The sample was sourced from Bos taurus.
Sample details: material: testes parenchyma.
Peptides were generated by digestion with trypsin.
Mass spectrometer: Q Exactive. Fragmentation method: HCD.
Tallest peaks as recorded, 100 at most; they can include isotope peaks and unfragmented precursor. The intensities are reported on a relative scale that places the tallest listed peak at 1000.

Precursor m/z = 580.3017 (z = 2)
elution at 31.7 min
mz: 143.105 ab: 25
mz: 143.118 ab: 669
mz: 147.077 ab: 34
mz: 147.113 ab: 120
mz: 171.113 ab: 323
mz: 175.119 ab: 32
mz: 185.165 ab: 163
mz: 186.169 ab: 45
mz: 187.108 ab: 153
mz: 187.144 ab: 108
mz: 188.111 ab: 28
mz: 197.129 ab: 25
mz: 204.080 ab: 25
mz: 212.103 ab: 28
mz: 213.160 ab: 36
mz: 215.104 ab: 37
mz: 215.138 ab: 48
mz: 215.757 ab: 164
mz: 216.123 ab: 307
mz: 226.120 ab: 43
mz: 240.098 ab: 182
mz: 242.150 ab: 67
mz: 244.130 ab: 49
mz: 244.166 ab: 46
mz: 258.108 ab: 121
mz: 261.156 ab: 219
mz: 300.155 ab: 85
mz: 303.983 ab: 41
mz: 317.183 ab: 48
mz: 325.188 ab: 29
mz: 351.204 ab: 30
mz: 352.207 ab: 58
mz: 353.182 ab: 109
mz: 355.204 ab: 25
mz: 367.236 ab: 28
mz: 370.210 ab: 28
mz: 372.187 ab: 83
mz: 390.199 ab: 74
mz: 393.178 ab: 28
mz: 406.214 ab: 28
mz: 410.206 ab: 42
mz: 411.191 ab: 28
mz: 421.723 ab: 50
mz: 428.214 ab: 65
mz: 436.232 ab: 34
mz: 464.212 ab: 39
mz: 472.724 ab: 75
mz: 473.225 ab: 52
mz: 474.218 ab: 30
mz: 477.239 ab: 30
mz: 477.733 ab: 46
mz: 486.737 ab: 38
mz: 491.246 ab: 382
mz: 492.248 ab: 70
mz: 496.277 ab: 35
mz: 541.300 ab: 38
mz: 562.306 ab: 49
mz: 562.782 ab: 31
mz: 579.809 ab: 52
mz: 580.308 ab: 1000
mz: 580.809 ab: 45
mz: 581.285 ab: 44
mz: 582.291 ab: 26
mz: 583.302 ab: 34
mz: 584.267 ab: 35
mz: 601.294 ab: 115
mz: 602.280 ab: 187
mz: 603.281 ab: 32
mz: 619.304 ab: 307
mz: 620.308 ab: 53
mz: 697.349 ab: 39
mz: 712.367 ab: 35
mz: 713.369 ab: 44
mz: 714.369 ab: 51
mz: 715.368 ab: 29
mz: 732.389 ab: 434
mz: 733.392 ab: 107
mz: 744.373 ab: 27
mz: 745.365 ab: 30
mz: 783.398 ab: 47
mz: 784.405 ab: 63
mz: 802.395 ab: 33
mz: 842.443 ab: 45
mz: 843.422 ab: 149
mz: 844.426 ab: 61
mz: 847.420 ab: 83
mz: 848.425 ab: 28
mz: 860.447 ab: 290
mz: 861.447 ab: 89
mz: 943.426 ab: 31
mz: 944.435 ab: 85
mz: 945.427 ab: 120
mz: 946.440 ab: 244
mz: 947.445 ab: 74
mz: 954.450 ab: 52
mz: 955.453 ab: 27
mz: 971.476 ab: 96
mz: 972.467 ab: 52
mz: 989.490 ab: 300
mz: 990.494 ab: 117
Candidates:
1. GLEQLQTENK, almost certain
Molecular formula: C48H82N14O19; Monoisotopic mass: 1158.5881 Da; Error: +0.7 ppm; Cleavages seen: 8 of 9; Neutral mass: 1158.589 Da; Stretches of unproven order: G1-L2
Peak annotations: y1 (147.113) | y2 (261.156) | y3 (390.199) | y4 (491.246) | y5 (619.304) | y6 (732.389) | y7 (860.447) | y8 (989.490) | b2 (171.113) | b3 (300.155) | b4 (428.214) | b5 (541.300) | y2-NH3 (244.130) | y3-H2O (372.187) | y4-NH3 (474.218) | y5-H2O (601.294) | y5-NH3 (602.280) | y7-H2O (842.443) | y7-NH3 (843.422) | y7-H2O++ (421.723) | y8-H2O (971.476) | y8-NH3 (972.467) | y8-NH3++ (486.737) | b4-H2O (410.206) | b4-NH3 (411.191) | a2 (143.118) | int EQ-H2O (240.098) | int QL (242.150) | int EQ (258.108) | int QLQ (370.210) | y4 isotope (492.248) | y5-NH3 isotope (603.281) | y5 isotope (620.308) | y6 isotope (733.392) | y7-NH3 isotope (844.426) | y7 isotope (861.447) | y8 isotope (990.494)